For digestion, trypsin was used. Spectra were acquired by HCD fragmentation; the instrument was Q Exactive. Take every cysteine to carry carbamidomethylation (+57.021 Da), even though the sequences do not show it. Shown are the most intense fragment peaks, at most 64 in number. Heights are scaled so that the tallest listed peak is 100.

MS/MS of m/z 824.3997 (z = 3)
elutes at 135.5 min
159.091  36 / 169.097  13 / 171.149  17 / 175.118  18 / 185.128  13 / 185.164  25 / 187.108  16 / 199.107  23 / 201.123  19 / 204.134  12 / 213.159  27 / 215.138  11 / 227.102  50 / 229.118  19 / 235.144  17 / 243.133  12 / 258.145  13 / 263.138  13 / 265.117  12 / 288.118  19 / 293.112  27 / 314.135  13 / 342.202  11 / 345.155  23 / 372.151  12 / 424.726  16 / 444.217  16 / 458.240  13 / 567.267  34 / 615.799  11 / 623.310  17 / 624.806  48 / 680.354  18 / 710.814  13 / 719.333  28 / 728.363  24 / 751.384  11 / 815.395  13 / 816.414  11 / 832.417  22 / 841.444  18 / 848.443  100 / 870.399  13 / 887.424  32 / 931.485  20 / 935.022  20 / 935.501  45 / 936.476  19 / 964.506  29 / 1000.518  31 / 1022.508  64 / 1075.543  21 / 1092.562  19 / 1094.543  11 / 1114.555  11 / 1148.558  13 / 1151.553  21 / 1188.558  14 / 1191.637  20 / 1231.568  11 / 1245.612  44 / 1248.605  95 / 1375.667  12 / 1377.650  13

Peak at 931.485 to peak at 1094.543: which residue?
The spacing comes out at 163.058. That corresponds to tyrosine (Y), residue mass 163.063.

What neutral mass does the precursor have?
(m/z − 1.00728) × 3 = 2470.177 Da.

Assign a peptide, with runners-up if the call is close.
YAINDAAIVYEPESSPALGMGFR
Conf.: 0.99

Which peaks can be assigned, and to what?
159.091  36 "unknown" / 169.097  13 "unknown" / 171.149  17 "unknown" / 175.118  18 "y1" / 185.128  13 "unknown" / 185.164  25 "unknown" / 187.108  16 "unknown" / 199.107  23 "unknown" / 201.123  19 "unknown" / 204.134  12 "unknown" / 213.159  27 "unknown" / 215.138  11 "unknown" / 227.102  50 "unknown" / 229.118  19 "unknown" / 235.144  17 "unknown" / 243.133  12 "unknown" / 258.145  13 "unknown" / 263.138  13 "unknown" / 265.117  12 "unknown" / 288.118  19 "unknown" / 293.112  27 "unknown" / 314.135  13 "internal-PES" / 342.202  11 "unknown" / 345.155  23 "unknown" / 372.151  12 "internal-NDAA" / 424.726  16 "y8(2+)" / 444.217  16 "b4-H2O" / 458.240  13 "unknown" / 567.267  34 "y5" / 615.799  11 "y12-H2O(2+)" / 623.310  17 "unknown" / 624.806  48 "y12(2+)" / 680.354  18 "y6" / 710.814  13 "unknown" / 719.333  28 "b7" / 728.363  24 "unknown" / 751.384  11 "y7" / 815.395  13 "b8-NH3" / 816.414  11 "unknown" / 832.417  22 "b8" / 841.444  18 "unknown" / 848.443  100 "y8" / 870.399  13 "unknown" / 887.424  32 "unknown" / 931.485  20 "b9" / 935.022  20 "unknown" / 935.501  45 "unknown" / 936.476  19 "unknown" / 964.506  29 "unknown" / 1000.518  31 "unknown" / 1022.508  64 "y10" / 1075.543  21 "unknown" / 1092.562  19 "unknown" / 1094.543  11 "b10" / 1114.555  11 "unknown" / 1148.558  13 "unknown" / 1151.553  21 "y11" / 1188.558  14 "unknown" / 1191.637  20 "unknown" / 1231.568  11 "y12-NH3" / 1245.612  44 "unknown" / 1248.605  95 "y12" / 1375.667  12 "unknown" / 1377.650  13 "y13"